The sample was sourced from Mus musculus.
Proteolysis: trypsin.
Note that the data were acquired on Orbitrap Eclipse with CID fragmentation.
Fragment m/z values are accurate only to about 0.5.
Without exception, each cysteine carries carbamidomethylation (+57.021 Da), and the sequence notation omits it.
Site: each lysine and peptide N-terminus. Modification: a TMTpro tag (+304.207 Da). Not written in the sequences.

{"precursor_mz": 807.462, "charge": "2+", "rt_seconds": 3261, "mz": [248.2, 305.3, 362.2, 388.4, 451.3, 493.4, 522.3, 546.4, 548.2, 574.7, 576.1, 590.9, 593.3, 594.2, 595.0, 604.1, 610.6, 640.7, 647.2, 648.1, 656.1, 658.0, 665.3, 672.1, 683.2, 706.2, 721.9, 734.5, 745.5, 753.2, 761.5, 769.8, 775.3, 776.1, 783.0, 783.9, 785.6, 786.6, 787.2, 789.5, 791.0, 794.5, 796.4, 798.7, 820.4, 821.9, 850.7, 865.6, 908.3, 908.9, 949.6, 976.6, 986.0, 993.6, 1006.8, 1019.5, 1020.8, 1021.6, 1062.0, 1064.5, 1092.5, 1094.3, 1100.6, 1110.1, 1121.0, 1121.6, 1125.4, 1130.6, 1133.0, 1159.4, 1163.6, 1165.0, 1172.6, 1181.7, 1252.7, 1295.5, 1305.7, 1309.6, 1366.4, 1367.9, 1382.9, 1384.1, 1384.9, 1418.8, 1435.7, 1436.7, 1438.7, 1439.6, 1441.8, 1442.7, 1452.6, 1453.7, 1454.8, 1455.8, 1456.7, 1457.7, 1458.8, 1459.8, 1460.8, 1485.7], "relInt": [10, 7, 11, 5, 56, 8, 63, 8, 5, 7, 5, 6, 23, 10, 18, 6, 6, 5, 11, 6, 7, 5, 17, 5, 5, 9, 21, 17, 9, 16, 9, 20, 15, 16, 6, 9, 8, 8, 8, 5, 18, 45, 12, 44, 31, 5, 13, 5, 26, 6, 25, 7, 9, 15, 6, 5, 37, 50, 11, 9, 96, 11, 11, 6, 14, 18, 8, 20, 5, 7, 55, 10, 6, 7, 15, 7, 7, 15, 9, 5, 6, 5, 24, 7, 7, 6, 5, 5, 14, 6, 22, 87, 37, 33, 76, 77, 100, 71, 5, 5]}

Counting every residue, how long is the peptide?
10 amino acid residues.

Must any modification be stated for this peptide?
Negative.

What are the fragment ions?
{"451.3": "y1", "522.3": "y2", "593.3": "y3", "706.2": "y4", "820.4": "y5", "949.6": "y6", "1020.8": "y7", "1121.6": "y8", "1252.7": "y9", "362.2": "b1", "493.4": "b2", "665.3": "b4", "794.5": "b5", "908.3": "b6", "1021.6": "b7", "1092.5": "b8", "1163.6": "b9", "647.2": "b4-H2O", "798.7": "prec-H2O 2+", "648.1": "b4-H2O iso1"}

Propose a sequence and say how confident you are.
GMTAENLAAK
Probability: 99%